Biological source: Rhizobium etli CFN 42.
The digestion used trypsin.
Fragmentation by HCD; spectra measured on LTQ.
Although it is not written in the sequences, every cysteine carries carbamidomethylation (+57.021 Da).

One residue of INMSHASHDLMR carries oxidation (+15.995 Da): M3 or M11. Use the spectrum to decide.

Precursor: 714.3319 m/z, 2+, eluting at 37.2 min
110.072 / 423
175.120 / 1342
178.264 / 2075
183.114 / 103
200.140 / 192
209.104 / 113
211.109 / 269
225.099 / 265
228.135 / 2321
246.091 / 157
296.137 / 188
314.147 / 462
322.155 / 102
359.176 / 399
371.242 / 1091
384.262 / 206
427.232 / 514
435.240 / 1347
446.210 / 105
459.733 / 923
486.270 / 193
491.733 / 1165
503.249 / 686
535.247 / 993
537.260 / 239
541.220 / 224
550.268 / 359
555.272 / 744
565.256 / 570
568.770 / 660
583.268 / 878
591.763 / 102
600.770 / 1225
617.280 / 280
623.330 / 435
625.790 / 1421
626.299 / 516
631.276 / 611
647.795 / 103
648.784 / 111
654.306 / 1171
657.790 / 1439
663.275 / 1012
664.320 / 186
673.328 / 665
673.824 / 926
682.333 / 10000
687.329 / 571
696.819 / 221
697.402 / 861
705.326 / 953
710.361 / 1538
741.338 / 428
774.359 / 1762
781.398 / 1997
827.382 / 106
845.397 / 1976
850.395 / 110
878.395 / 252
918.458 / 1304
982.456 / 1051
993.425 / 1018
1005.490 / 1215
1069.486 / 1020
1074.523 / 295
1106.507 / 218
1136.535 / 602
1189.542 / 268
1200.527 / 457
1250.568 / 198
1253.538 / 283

The residue carrying it is M11: INMSHASHDLM[Oxidation]R. Judged by y3 at 435.240, y6 at 774.359 and y7 at 845.397, the fit is to M11 and not to M3.

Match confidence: very strong
Annotation: 175.120 (y1), 322.155 (y2), 435.240 (y3), 550.268 (y4), 687.329 (y5), 774.359 (y6), 845.397 (y7), 982.456 (y8), 491.733 (y8++), 1069.486 (y9), 535.247 (y9++), 1200.527 (y10), 600.770 (y10++), 657.790 (y11++), 228.135 (b2), 359.176 (b3), 446.210 (b4), 583.268 (b5), 654.306 (b6), 741.338 (b7), 878.395 (b8), 993.425 (b9), 1106.507 (b10), 1253.538 (b11), 371.242 (y3-CH4SO), 486.270 (y4-CH4SO), 623.330 (y5-CH4SO), 710.361 (y6-CH4SO), 781.398 (y7-CH4SO), 827.382 (y7-H2O), 918.458 (y8-CH4SO), 459.733 (y8-CH4SO++), 1005.490 (y9-CH4SO), 503.249 (y9-CH4SO++), 1136.535 (y10-CH4SO), 568.770 (y10-CH4SO++), 591.763 (y10-H2O++), 1250.568 (y11-CH4SO), 625.790 (y11-CH4SO++), 648.784 (y11-H2O++), 211.109 (b2-NH3), 565.256 (b5-H2O), 1189.542 (b11-CH4SO), 200.140 (a2), 555.272 (a5), 682.333 (p-CH4SO++), 705.326 (p-H2O++), 209.104 (int(HA)), 225.099 (int(SH)), 246.091 (int(NM)), 296.137 (int(SHA)), 110.072 (immonium H)